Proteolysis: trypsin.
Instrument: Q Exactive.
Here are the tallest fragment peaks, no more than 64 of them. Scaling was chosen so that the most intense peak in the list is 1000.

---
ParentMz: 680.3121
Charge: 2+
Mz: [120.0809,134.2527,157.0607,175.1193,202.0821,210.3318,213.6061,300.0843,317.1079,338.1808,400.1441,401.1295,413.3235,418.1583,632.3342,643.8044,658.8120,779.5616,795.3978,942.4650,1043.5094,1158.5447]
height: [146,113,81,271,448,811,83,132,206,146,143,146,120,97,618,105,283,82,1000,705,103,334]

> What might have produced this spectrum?
SNDTFYSLQER (prob. 0.99)

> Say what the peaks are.
y6 at 795.3978; y7 at 942.4650; y5 at 632.3342; b2 at 202.0821; y9 at 1158.5447; y1 at 175.1193; b3 at 317.1079; imm(F) at 120.0809; b4-NH3 at 401.1295; b4-H2O at 400.1441; b3-NH3 at 300.0843; y8 at 1043.5094; b4 at 418.1583

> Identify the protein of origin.
N-acetylmuramoyl-L-alanine amidase LytC (lytC, Q02114), residues 369 to 379.

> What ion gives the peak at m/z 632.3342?
m/z 632.3342 corresponds to y5, i.e. the last 5 residues (SLQER), charge 1+.

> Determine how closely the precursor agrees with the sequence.
The expected m/z is 680.3124, making the error -0.4 ppm.

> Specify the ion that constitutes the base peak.
m/z: 795.3978 | Ion: y6 | Description: the last 6 residues (YSLQER), charge 1+